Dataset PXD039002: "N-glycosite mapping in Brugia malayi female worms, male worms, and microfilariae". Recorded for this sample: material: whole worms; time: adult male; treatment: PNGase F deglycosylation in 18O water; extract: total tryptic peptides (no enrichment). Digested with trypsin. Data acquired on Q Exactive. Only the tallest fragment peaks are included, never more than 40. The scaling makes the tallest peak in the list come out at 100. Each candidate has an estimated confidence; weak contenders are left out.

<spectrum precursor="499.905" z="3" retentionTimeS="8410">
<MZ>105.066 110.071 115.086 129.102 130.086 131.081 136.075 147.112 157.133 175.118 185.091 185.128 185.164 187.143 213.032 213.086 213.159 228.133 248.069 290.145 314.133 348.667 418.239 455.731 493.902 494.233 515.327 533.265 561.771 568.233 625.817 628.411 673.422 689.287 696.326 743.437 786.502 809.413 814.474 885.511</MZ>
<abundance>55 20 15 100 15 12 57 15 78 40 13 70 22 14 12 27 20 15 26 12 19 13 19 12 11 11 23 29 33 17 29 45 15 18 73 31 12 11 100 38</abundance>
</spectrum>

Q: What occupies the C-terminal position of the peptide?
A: Lysine, K.

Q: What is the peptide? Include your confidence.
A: SC(cam)KPDTLYDRDK
How sure: 99%
Other contenders: none close

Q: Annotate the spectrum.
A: y_1-H2O = 129.102, y_1-NH3 = 130.086, imm(Y) = 136.075, y_1 = 147.112, b_2 = 248.069, internal PDT = 314.133, y_5^2 = 348.667, y_3 = 418.239, y_7^2 = 455.731, p-H2O^3 = 493.902, p-H2O^3 M+1 = 494.233, y_4 = 533.265, y_9^2 = 561.771, y_10^2 = 625.817, b_6 = 689.287, y_5 = 696.326, y_6 = 809.413

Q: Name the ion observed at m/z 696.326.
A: m/z 696.326 is due to y_5, that is, the last 5 residues (YDRDK), charge 1+.

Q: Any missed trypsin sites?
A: Yes, 1; the enzyme did not cut after R10.